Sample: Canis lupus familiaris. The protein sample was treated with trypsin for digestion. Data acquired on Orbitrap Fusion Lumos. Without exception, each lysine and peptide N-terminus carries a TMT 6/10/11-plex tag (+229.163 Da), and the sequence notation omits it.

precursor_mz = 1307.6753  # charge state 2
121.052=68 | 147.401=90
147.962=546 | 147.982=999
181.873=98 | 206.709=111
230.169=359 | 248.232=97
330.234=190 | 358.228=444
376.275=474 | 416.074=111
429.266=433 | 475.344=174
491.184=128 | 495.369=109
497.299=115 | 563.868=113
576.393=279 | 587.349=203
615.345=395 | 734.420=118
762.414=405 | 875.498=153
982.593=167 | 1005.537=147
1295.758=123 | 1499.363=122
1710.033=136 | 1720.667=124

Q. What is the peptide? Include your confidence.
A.
1. QAWFIENEEQEYIETVK - 0.99

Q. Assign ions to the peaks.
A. 230.169 = whole tag, 330.234 = a(1), 358.228 = b(1), 376.275 = y(1), 429.266 = b(2), 475.344 = y(2), 576.393 = y(3), 587.349 = a(3), 615.345 = b(3), 734.420 = a(4), 762.414 = b(4), 875.498 = b(5)

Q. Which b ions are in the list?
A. b1, b2, b3, b4 and b5.

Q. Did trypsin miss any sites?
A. Missed sites: 0.

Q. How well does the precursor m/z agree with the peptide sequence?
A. A theoretical m/z of 1307.6757 puts the error at -0.3 ppm.

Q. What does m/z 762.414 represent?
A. The peak at m/z 762.414 is the ion b(4), which here means the first 4 residues (QAWF), charge 1+.